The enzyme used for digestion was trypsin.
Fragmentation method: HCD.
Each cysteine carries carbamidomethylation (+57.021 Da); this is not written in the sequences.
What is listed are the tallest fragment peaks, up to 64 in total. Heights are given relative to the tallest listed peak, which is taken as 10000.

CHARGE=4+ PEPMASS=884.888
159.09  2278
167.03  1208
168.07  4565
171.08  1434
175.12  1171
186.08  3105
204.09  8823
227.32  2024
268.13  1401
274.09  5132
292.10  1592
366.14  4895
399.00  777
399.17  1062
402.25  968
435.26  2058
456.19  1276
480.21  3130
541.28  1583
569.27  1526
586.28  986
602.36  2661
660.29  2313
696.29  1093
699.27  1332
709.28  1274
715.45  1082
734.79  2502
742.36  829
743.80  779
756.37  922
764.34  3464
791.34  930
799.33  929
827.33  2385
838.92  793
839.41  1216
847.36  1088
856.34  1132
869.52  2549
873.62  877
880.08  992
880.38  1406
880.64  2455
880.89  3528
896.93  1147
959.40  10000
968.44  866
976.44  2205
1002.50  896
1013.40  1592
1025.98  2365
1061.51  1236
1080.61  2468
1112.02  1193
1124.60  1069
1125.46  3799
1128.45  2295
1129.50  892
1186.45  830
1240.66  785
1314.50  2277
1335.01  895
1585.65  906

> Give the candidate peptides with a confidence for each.
[Gln->pyro-Glu]-QCRPNGMWDGETAVCDNGAGHCPNPGISLGAVR
How sure: 99%

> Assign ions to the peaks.
159.09 is imm. W | 175.12 is y1 | 402.25 is y4 | 435.26 is y9^2+ | 602.36 is y6 | 696.29 is b6 | 699.27 is b12-18^2+ | 715.45 is y7 | 734.79 is b13-18^2+ | 743.80 is b13^2+ | 799.33 is a7 | 827.33 is b7 | 838.92 is y17^2+ | 839.41 is y17^2+ iso1 | 869.52 is y9 | 880.38 is precursor-18^4+ | 880.64 is precursor-17^4+ | 880.89 is precursor-17^4+ iso1 | 976.44 is y19^2+ | 1013.40 is b8 | 1025.98 is y20^2+ | 1061.51 is y21^2+ | 1080.61 is y11 | 1112.02 is y22^2+ | 1128.45 is b9 | 1240.66 is y12 | 1314.50 is b11 | 1585.65 is b14

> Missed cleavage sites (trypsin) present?
No site was missed.

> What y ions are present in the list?
y1, y4, y6, y7, y9, y11, y12, y17, y19, y20, y21 and y22.